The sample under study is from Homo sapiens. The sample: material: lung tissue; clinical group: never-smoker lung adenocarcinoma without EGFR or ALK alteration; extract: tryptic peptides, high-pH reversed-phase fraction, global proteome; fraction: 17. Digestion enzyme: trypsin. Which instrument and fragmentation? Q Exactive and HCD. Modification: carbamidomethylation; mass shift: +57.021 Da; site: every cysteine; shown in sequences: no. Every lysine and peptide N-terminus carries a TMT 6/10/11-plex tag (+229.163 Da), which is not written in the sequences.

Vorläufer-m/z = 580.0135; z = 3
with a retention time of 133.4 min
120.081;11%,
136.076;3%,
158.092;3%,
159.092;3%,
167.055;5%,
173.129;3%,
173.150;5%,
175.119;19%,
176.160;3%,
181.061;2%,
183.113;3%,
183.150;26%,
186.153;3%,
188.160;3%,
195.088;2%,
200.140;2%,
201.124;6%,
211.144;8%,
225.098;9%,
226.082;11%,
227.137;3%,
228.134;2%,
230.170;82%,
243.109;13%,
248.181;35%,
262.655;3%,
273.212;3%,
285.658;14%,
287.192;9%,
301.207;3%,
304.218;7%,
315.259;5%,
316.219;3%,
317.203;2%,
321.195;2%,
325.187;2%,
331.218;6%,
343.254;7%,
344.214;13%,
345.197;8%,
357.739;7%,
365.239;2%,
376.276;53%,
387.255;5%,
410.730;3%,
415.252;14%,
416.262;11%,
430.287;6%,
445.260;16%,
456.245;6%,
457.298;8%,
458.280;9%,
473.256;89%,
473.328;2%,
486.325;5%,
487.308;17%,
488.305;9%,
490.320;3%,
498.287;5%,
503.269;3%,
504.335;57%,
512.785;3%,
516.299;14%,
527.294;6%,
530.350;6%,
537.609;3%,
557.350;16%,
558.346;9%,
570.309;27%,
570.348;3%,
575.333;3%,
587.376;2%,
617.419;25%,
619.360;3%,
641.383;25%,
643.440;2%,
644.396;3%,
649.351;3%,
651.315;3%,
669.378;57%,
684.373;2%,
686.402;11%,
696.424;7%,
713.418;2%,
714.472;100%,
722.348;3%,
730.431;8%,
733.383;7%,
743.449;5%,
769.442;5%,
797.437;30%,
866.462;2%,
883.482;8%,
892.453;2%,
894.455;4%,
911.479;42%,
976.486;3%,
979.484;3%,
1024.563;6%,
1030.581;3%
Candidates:
#1 NEPVQNLPIQK (99%)
PTMs: only the fixed ones; Molecular formula: C72[13C]8H134N18[15N]2O22; Theoretical neutral mass: 1737.0191 Da; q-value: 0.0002; Taxon: Homo sapiens; Neutral mass: 1737.019 Da; Residues the ladder does not order: none
Assignments: 376.28 y1 +K | 504.34 y2 +Q | 617.42 y3 +I | 714.47 y4 +P | 357.74 y4(2+) | 344.21 b1 +N | 473.26 b2 +E | 570.31 b3 +P | 669.38 b4 +V | 797.44 b5 +Q | 911.48 b6 +N | 1024.56 b7 +L | 486.33 y2-18 | 487.31 y2-17 | 894.46 b6-17 | 316.22 a1 | 445.26 a2 | 641.38 a4 | 769.44 a5 | 883.48 a6 | 183.15 internal LP-28 | 200.14 internal VQ-28 | 211.14 internal LP | 228.13 internal VQ | 243.11 internal QN | 325.19 internal PVQ | 230.17 whole tag